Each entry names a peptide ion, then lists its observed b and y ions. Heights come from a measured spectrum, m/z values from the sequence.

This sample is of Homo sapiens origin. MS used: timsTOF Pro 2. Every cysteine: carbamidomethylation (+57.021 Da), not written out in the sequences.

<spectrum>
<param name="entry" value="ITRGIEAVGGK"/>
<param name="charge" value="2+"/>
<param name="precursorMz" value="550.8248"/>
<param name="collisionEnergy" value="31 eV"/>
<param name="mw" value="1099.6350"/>
<mz>897.515 730.409 360.224 670.388 431.261 954.537 840.494 541.346 741.425</mz>
<rel>1.00 0.75 0.68 0.66 0.62 0.42 0.39 0.36 0.31</rel>
<assignment>"b9" "y8" "y4" "b6" "y5" "b10" "b8" "b5" "b7"</assignment>
</spectrum>

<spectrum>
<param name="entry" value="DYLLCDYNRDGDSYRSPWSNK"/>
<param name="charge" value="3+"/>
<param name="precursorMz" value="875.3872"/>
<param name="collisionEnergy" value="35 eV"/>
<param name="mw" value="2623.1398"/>
<mz>392.182 562.778 648.802 780.323 505.266 631.320</mz>
<rel>1.00 0.74 0.71 0.68 0.64 0.15</rel>
<assignment>"b3" "y9(2+)" "y11(2+)" "b6" "b4" "y5"</assignment>
</spectrum>

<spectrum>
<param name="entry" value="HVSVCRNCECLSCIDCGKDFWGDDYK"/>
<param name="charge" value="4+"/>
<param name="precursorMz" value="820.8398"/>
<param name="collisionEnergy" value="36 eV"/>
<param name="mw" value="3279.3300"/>
<mz>237.135 615.775 945.889 695.790 425.203 1249.510 597.251 888.376 310.176 324.167 1045.426 751.818 930.399 1618.684</mz>
<rel>1.00 0.92 0.85 0.84 0.77 0.75 0.74 0.70 0.69 0.60 0.53 0.50 0.43 0.30</rel>
<assignment>"b2" "y10(2+)" "b15(2+)" "y11(2+)" "y3" "b20(2+)" "y5" "b14(2+)" "y2" "b3" "y8" "b12(2+)" "y7" "y13"</assignment>
</spectrum>

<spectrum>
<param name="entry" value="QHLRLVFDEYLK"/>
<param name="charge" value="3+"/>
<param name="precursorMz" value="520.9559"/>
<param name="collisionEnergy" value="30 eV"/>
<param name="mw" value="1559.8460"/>
<mz>814.398 648.372 591.830 716.901 569.804 1026.551 407.703 648.394 423.260 913.467 513.779 667.330 379.209 552.303 535.310 1138.600</mz>
<rel>1.00 0.86 0.70 0.68 0.63 0.63 0.52 0.49 0.48 0.44 0.40 0.38 0.35 0.33 0.29 0.29</rel>
<assignment>"y6" "y10(2+)" "y9(2+)" "y11(2+)" "b9(2+)" "y8" "y6(2+)" "b5" "y3" "y7" "y8(2+)" "y5" "b3" "y4" "b4" "b9"</assignment>
</spectrum>

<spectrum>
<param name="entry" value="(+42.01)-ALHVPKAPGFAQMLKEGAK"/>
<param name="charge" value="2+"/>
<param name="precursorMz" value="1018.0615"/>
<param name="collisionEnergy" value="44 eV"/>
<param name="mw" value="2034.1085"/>
<mz>364.198 404.214 463.266 1276.672 759.451</mz>
<rel>1.00 0.62 0.37 0.13 0.11</rel>
<assignment>"b3" "y4" "b4" "y12" "b7"</assignment>
</spectrum>